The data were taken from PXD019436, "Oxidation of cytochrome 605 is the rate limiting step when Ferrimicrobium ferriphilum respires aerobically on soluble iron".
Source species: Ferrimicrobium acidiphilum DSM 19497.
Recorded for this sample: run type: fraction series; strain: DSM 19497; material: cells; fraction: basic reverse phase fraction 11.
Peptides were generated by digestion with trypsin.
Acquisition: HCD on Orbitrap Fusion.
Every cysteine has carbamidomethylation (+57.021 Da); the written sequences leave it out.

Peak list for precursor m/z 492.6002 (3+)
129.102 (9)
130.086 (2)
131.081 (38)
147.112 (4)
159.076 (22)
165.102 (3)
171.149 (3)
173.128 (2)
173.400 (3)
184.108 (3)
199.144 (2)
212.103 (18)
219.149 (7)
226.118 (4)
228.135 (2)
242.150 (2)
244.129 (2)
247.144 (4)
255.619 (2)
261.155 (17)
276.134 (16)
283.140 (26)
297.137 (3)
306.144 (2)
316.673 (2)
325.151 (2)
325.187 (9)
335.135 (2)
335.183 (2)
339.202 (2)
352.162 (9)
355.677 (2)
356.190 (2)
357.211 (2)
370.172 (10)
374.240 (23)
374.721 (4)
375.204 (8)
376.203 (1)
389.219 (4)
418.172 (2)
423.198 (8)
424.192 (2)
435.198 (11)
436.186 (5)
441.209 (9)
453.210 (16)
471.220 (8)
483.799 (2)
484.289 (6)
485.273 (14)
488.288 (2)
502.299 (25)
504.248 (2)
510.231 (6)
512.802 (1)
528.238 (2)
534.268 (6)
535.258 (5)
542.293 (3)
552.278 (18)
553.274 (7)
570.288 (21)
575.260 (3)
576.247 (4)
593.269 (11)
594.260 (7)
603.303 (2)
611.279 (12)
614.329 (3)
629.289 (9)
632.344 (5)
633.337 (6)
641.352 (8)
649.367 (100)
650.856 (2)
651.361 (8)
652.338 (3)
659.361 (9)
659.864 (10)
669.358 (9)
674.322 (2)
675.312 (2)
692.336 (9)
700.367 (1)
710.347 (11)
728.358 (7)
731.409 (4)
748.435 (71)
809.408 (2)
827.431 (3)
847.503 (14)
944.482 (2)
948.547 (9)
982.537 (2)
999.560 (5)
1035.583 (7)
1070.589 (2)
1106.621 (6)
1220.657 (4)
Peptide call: SAPNASTVVFQLNK - almost certain, 99%
Modifications: none
Backbone bonds with an ion: 12 of 13
From protein: Periplasmic oligopeptide-binding protein (oppA, A0A0D8FXN5)
Residues: 177-190
Neutral mass: 1474.779 Da
Termini: one end was not made by the enzyme
Peak assignments:
| m/z | ion |
|---|---|
| 649.367 | y5 |
| 748.435 | y6 |
| 131.081 | y2++ |
| 283.140 | int. APN |
| 502.299 | y4 |
| 374.240 | y3 |
| 159.076 | b2 |
| 570.288 | int. PNASTV |
| 212.103 | int. PN |
| 261.155 | y2 |
| 276.134 | int. FQ |
| 485.273 | y4-NH3 |
| 847.503 | y7 |
| 611.279 | b7-H2O |
| 710.347 | b8-H2O |
| 370.172 | b4 |
| 659.864 | y12++ M+1 |
| 129.102 | y1-H2O |
| 629.289 | b7 |
| 325.187 | y5++ |
| 441.209 | b5 |
| 352.162 | b4-H2O |
| 659.361 | y12++ |
| 948.547 | y8 |
| 375.204 | int. VFQ |
| 471.220 | int. PNAST |
| 423.198 | b5-H2O |
| 728.358 | b8 |
| 1035.583 | y9 |
| 219.149 | int. VF-CO |
| 484.289 | y4-H2O |
| 1106.621 | y10 |
| 510.231 | b6-H2O |
| 632.344 | y5-NH3 |
| 374.721 | y6++ |
| 247.144 | int. VF |
| 1220.657 | y11 |
| 147.112 | y1 |
| 389.219 | int. FQL |
| 731.409 | y6-NH3 |
| 171.149 | int. VV-CO |
| 827.431 | b9 |
| 184.108 | int. PN-CO |
| 130.086 | y1-NH3 |
| 357.211 | y3-NH3 |
| 244.129 | y2-NH3 |
| 488.288 | int. VFQL |
| 809.408 | b9-H2O |
| 316.673 | y5-NH3++ |
| 528.238 | b6 |
| 228.135 | a3 |
| 199.144 | int. VV |
| 356.190 | int. QLN |
| 242.150 | int. QL |
| 700.367 | a8 |